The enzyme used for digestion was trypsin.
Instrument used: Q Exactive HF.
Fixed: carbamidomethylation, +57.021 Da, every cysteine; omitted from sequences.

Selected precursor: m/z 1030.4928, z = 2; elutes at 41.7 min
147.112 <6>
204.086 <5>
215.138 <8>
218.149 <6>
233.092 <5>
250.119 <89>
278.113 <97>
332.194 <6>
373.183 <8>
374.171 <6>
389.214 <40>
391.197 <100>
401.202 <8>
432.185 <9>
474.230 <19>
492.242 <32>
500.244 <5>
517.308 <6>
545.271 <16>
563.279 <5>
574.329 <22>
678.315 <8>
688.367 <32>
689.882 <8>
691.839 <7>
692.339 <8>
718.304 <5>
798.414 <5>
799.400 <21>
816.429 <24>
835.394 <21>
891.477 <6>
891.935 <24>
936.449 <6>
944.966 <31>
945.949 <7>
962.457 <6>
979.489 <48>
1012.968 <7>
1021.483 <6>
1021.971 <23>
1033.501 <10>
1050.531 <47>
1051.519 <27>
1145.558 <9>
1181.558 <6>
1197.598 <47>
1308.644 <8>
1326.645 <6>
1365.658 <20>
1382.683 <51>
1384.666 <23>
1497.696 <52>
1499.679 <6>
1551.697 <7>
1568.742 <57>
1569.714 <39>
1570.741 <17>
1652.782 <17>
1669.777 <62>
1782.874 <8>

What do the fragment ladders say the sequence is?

Given a precursor m/z of 1030.4928 and a charge of 2+, the neutral mass equals 2058.971 Da.

Beginning at water plus a proton (19.018), read the y ions from the C-terminus:
y1 147.112: +128.094 = K
y2 218.149: +71.037 = A
y3 332.194: +114.045 = N
y4 389.214: +57.020 = G
y5 517.308: +128.094 = K
y6 574.329: +57.021 = G
y7 688.367: +114.038 = N
y8 816.429: +128.062 = Q
y9 979.489: +163.060 = Y
y10 1050.531: +71.042 = A
y11 1197.598: +147.067 = F
y13 1382.683: +185.085 = a gap, perhaps A + N, or G + Q
y14 1497.696: +115.013 = D
y15 1568.742: +71.046 = A
y16 1669.777: +101.035 = T
y17 1782.874: +113.097 = L/I
From the last y ion up to MH+: 277.10 = a gap, perhaps N + Y

With a proton (1.007) as the starting point, the b ladder from the N-terminus reads:
b2 278.113: +277.106 = a gap, perhaps N + Y
b3 391.197: +113.084 = L/I
b4 492.242: +101.045 = T
b5 563.279: +71.037 = A
b6 678.315: +115.036 = D

These singly charged ions give only part of the sequence: [gap 277.106]LTAD[gap 185.085]FAYQNGKGNAK. Mass does not tell L from I, so L stands for either.

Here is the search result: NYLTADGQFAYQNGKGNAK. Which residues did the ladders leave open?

The gap of 277.106 is NY, calculated 277.106.
The gap of 185.085 is GQ, calculated 185.080.
Whole peptide: calculated 2058.976 Da, measured 2058.971.

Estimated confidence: very strong, 99%
Fragment ions:
147.112  y1
218.149  y2
332.194  y3
389.214  y4
517.308  y5
574.329  y6
688.367  y7
816.429  y8
979.489  y9
1050.531  y10
1197.598  y11
1382.683  y13
691.839  y13^2+
1497.696  y14
1568.742  y15
1669.777  y16
835.394  y16^2+
1782.874  y17
891.935  y17^2+
278.113  b2
391.197  b3
492.242  b4
563.279  b5
678.315  b6
799.400  y8-NH3
962.457  y9-NH3
1033.501  y10-NH3
1308.644  y12-NH3
1365.658  y13-NH3
1551.697  y15-NH3
1652.782  y16-NH3
373.183  b3-H2O
374.171  b3-NH3
474.230  b4-H2O
545.271  b5-H2O
718.304  b7-NH3
250.119  a2
1021.483  precursor-H2O^2+
1021.971  precursor-NH3^2+
215.138  LT internal
401.202  LTAD internal
692.339  y13^2+ M+1